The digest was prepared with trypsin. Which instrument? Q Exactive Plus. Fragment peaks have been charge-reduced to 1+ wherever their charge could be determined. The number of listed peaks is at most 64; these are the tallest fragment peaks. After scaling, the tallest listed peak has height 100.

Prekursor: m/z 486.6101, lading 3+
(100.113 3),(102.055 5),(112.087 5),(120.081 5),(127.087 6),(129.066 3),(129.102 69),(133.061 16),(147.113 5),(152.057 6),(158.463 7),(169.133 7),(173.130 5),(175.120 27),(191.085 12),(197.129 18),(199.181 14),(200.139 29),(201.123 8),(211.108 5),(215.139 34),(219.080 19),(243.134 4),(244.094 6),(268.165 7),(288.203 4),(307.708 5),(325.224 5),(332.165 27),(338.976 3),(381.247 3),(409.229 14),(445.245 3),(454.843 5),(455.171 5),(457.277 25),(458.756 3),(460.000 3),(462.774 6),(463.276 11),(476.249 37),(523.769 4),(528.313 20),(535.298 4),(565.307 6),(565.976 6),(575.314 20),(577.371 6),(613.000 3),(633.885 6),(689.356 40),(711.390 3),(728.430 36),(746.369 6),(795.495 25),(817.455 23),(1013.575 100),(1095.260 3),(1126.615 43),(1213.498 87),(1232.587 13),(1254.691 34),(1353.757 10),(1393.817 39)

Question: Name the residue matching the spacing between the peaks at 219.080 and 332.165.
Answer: Peak-to-peak difference 113.085; matches leucine or isoleucine (L/I), residue mass 113.084.

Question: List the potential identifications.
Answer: M[Oxidation]ALIPVKNVATER (confidence 99%)

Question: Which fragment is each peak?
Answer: immonium E (102.06) | immonium R-NH3 (112.09) | y1 (175.12) | a2 (191.09) | b2 (219.08) | b3-CH4SO (268.17) | int(PVK) (325.22) | b3 (332.17) | b4-CH4SO (381.25) | y7 2+ (409.23) | b4 (445.25) | y8 2+ (458.76) | y4 (476.25) | y5 (575.31) | b6-CH4SO (577.37) | y6 (689.36) | y7 (817.46) | y9 (1013.58)

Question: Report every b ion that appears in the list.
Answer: b2, b3 and b4.

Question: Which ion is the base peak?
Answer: Ion: y9. m/z: 1013.575. Corresponds to the last 9 residues (PVKNVATER), charge 1+.

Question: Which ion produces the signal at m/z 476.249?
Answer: The peak at m/z 476.249 is the ion y4, which here means the last 4 residues (ATER), charge 1+.